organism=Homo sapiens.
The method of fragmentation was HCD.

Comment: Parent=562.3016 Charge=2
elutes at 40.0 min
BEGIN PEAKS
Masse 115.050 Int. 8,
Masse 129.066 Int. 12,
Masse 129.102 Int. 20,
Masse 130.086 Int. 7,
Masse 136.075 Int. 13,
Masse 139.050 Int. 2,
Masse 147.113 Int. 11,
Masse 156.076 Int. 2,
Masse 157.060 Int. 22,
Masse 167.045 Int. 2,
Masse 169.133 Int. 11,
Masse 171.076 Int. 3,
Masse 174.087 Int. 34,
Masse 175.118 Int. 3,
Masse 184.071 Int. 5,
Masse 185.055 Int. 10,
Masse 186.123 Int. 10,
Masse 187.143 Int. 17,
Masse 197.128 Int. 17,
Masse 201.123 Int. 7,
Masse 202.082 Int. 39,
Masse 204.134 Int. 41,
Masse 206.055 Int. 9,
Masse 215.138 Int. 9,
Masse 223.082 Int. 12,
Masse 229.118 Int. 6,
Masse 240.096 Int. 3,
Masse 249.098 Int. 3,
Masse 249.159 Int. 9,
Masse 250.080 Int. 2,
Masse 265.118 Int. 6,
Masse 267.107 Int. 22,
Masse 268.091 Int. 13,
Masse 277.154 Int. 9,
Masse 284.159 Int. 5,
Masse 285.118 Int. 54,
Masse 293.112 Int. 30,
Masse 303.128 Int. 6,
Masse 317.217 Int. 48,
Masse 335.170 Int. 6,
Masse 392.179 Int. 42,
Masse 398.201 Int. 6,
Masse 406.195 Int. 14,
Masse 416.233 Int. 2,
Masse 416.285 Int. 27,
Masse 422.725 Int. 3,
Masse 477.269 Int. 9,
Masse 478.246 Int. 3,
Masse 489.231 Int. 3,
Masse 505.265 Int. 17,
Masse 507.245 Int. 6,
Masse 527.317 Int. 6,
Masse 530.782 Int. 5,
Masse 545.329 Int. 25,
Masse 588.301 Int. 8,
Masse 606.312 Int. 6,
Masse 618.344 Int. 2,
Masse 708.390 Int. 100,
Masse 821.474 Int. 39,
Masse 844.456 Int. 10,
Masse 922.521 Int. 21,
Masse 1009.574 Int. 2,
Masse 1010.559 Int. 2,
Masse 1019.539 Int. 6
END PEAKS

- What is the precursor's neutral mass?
  Mass (neutral) 1122.589 Da, computed as (m/z − 1.00728) × 2.

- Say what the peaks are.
  y(1) +K	147.113
y(2) +G	204.134
y(3) +I	317.217
y(4) +V	416.285
y(5) +E	545.329
y(6) +Y	708.390
y(7) +I	821.474
y(8) +T	922.521
b(2) +NS	202.082
b(3) +T	303.128
y(1)-18	129.102
y(1)-17	130.086
y(2)-18	186.123
y(5)-18	527.317
b(2)-18	184.071
b(2)-17	185.055
b(3)-18	285.118
b(4)-18	398.201
a(2)	174.087
TI-28 internal	187.143
TI-18 internal	197.128
EV-28 internal	201.123
TI internal	215.138
EV internal	229.118
IY-28 internal	249.159
YE-28 internal	265.118
IY internal	277.154
YE internal	293.112
YEV internal	392.179
IYE internal	406.195
IYEV internal	505.265
TIYE internal	507.245
Imm-Y	136.075

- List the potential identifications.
  - NSTIYEVIGK - almost certain

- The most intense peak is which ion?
  The peak at m/z 708.390 comes from y(6), that is, the last 6 residues (YEVIGK), charge 1+.

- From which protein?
  Natural killer cell receptor 2B4 (CD244, Q9BZW8), residues 338 to 347.